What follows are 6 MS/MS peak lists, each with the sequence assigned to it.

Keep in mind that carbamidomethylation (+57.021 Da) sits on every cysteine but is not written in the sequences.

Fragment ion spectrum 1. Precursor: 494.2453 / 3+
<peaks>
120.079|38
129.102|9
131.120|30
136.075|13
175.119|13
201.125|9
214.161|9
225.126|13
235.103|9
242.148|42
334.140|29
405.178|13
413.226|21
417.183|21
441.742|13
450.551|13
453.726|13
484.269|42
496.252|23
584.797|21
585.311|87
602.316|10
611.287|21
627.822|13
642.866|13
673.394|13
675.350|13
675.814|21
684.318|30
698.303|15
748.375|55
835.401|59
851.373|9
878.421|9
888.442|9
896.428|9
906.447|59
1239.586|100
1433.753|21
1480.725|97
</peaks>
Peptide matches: {"LQADFASYTATHR": 0.99}
Bonds covered: 9 of 12
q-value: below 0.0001
Peak annotations: 1239.586 y11; 1480.725 precursor; 585.311 y5; 835.401 y7; 906.447 y8; 748.375 y6; 242.148 b2; 484.269 y4; 120.079 imm. F; 684.318 y12^2+; 334.140 int(ADF); 413.226 y3; 611.287 y11-18^2+; 675.814 y12-17^2+; 136.075 imm. Y; 175.119 y1; 225.126 b2-17; 405.178 int(ADFA); 453.726 y8^2+; 878.421 b8-18; 888.442 y8-18; 896.428 b8

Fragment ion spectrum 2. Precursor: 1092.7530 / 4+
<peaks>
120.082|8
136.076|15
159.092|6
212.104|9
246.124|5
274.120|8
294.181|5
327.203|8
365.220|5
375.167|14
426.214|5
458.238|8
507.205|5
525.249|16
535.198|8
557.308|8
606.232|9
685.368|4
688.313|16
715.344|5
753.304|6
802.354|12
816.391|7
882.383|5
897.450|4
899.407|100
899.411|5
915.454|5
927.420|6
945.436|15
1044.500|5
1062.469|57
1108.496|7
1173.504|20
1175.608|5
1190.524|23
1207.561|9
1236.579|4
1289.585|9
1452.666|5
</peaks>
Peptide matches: {"VASWLQTEFLSFQDGDFPTKICDTEYVQYPNYCAFK": 0.90}
Bonds covered: 14 of 35
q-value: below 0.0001
Peak annotations: 899.407 y7; 1062.469 y8; 1190.524 y9; 1173.504 y9-17; 688.313 y5; 525.249 y4; 136.076 imm. Y; 375.167 int(YPN); 802.354 y6; 606.232 int(PNYCA); 212.104 int(PN); 1289.585 y10; 274.120 int(SW); 458.238 int(ASWL); 327.203 int(PTK); 535.198 int(PNYC); 120.082 imm. F; 557.308 b5; 159.092 imm. W; 753.304 int(PNYCAF); 715.344 int(PTKICD); 426.214 b4-18; 1175.608 b10; 1452.666 y11; 365.220 y3; 915.454 b8; 882.383 y7-17; 246.124 int(SW-28); 294.181 y2; 897.450 b8-18; 685.368 b6

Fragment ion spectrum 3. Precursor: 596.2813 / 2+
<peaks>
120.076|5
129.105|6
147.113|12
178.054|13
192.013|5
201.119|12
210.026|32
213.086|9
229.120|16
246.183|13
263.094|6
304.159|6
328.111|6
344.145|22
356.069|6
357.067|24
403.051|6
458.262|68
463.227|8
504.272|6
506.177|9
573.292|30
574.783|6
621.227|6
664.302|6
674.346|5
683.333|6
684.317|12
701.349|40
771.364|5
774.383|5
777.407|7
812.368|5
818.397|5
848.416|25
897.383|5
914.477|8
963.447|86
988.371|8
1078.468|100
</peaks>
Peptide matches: {"IDDFQDPDVK": 0.99}
Bonds covered: 8 of 9
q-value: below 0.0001
Peak annotations: 1078.468 y9; 963.447 y8; 458.262 y4; 701.349 y6; 573.292 y5; 848.416 y7; 344.145 b3; 229.120 b2; 246.183 y2; 147.113 y1; 684.317 y6-17; 201.119 a2; 213.086 int(DP); 683.333 y6-18

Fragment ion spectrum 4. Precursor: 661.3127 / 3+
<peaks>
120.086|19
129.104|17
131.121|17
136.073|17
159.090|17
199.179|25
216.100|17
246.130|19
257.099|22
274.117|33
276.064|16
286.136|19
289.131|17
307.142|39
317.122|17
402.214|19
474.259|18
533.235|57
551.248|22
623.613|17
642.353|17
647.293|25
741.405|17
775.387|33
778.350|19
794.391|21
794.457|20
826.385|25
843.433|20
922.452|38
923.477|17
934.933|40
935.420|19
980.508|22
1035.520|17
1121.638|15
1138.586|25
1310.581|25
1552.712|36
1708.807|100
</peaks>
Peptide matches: {"LCGVEIDCIFKNPECK": 0.99}
Bonds covered: 11 of 15
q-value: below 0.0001
Peak annotations: 1708.807 y14; 533.235 y4; 934.933 y15^2+; 307.142 y2; 922.452 y7; 1552.712 y12; 775.387 y6; 274.117 b2; 826.385 y13^2+; 1310.581 y10; 647.293 y5; 246.130 a2; 289.131 y2-18; 623.613 y15^3+; 1035.520 y8; 276.064 int(DC)

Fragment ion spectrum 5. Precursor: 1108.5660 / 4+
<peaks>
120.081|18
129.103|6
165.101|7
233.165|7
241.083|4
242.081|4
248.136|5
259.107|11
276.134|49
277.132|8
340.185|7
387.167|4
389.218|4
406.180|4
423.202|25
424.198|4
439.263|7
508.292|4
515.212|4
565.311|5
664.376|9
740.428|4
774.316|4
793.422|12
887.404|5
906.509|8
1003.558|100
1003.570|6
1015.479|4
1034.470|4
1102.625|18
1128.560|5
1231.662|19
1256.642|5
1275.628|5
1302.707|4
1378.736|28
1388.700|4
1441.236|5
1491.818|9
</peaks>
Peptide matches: {"FQFIQGAEESGDKIFMGNLDNSGLKVNLFEVPLEVQYVR": 0.90}
Bonds covered: 12 of 38
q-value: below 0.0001
Peak annotations: 1003.558 y8; 276.134 b2; 1378.736 y11; 423.202 b3; 1231.662 y10; 120.081 imm. F; 1102.625 y9; 793.422 y6; 259.107 b2-17; 664.376 y5; 1491.818 y12; 906.509 y7; 340.185 int(PLE); 565.311 y4; 1256.642 b34^3+; 1441.236 y25^2+; 248.136 a2; 406.180 b3-17; 389.218 int(QFI)

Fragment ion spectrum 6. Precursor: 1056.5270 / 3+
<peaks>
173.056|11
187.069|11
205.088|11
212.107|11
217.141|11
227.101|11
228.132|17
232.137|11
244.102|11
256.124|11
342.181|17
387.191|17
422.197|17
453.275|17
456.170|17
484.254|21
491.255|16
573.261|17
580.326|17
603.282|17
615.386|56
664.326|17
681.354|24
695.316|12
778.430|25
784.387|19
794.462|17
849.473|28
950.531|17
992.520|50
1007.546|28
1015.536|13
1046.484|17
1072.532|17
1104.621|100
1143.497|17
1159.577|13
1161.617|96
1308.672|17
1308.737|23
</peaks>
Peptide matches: {"LNNPELLGQYMIDAGTEFGPGTAYGNALIK": 0.90}
Bonds covered: 11 of 29
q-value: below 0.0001
Peak annotations: 1104.621 y11; 1161.617 y12; 615.386 y6; 849.473 y8; 1007.546 y10; 778.430 y7; 681.354 b6; 228.132 b2; 342.181 b3; 422.197 b4-17; 664.326 b6-17; 950.531 y9; 1308.672 y13; 187.069 int(DA); 227.101 int(PE)

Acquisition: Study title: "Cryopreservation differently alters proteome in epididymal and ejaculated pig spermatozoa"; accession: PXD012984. The sample was prepared from Sus scrofa domesticus. The study compares the proteome of fresh and frozen-thawed boar spermatozoa taken from the cauda epididymis and from the ejaculate of the same boars, which differ in how well they survive freezing. Four sperm sources (fresh and frozen-thawed, epididymal and ejaculated) were quantified by SWATH with three technical replicates each. Proteolytic enzyme: trypsin. MS/MS acquired on TripleTOF 5600.